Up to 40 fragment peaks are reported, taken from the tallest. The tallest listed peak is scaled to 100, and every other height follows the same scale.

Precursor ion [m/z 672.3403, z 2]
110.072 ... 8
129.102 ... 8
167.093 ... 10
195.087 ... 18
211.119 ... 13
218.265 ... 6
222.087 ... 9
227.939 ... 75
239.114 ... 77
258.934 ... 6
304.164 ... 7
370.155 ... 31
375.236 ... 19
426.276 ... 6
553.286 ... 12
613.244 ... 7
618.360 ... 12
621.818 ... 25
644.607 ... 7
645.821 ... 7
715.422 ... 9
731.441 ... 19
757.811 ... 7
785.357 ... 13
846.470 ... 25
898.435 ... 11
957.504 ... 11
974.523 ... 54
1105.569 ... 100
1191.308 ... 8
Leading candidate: THMQDLKDVTR
Assignment confidence: firm
Formula: C55H94N18O19S | Calculated monoisotopic mass: 1342.6663 Da | Precursor mass error: -0.2 ppm | Share of listed intensity explained: 67% | Residues the ladder does not order: K7-D8, V9-R11
Peaks accounted for: 110.07 -> imm H, 211.12 -> a2, 239.11 -> b2, 370.16 -> b3, 375.24 -> y3, 553.29 -> y9^2+, 613.24 -> b5, 618.36 -> y5, 621.82 -> y10^2+, 731.44 -> y6, 846.47 -> y7, 957.50 -> y8-NH3, 974.52 -> y8, 1105.57 -> y9

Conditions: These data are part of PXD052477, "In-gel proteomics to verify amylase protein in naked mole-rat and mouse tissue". Organisms in this study: Mus musculus and Heterocephalus glaber. Conditions of this sample: extract: in-gel tryptic digest. Protein cleavage by trypsin. The spectra come from Orbitrap Exploris 480, and fragmentation was by HCD.